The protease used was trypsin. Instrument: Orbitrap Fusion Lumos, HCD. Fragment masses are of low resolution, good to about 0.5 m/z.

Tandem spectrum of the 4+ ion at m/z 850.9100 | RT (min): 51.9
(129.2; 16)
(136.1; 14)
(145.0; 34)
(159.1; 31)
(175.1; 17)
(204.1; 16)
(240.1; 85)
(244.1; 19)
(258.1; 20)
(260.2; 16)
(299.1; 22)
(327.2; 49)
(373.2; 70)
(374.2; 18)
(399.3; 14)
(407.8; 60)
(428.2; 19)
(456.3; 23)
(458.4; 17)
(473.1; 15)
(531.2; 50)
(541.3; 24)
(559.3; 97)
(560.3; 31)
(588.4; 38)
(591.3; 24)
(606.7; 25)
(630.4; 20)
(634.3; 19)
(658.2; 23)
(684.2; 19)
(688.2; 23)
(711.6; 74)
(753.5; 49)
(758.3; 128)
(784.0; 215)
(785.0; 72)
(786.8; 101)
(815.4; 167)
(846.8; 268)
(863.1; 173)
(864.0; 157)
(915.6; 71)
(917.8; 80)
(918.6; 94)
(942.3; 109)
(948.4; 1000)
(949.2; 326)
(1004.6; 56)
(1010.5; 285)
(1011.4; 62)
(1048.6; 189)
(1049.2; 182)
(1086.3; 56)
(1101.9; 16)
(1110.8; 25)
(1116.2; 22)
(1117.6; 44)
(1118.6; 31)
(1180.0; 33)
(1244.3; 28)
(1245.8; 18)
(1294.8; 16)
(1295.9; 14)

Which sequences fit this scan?
* GSLDWPEEERGSGLAHLPSSNHETPEATLAGR	firm

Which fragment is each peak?
145.0 is b2, 159.1 is imm W, 240.1 is b3-H2O, 258.1 is b3, 373.2 is b4, 374.2 is b4 M+1, 407.8 is y8^2, 541.3 is b5-H2O, 559.3 is b5, 560.3 is b5 M+1, 588.4 is y6, 784.0 is y15^2 or b15-H2O^2, 786.8 is y23^3 or b22^3, 846.8 is precursor-H2O^4, 863.1 is b24^3, 915.6 is y9, 942.3 is y27-H2O^3, 948.4 is y27^3, 1010.5 is y28^3 or b19^2, 1048.6 is y29^3, 1110.8 is b21^2